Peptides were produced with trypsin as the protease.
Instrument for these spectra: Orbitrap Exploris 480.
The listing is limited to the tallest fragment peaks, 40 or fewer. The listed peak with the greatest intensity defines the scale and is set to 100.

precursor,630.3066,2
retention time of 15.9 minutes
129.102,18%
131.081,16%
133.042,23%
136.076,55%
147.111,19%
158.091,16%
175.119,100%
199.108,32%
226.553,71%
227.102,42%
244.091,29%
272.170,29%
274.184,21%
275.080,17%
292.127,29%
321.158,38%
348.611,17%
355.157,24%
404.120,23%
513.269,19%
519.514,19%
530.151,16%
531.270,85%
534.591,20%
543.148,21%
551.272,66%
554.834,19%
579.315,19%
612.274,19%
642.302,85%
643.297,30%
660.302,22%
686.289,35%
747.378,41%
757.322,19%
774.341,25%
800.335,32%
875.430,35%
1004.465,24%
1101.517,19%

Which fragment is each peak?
[(147.111, "y1+"), (513.269, "y5+"), (747.378, "y7+"), (875.430, "y8+"), (1004.465, "y9+"), (1101.517, "y10+"), (551.272, "y10++"), (129.102, "y1-H2O+"), (800.335, "b8-H2O+"), (131.081, "a2+"), (355.157, "internal PEQ"), (136.076, "imm(Y)")]

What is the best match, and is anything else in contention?
GTPEQAYAHASK (confidence 99%)

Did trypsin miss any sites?
The peptide contains none.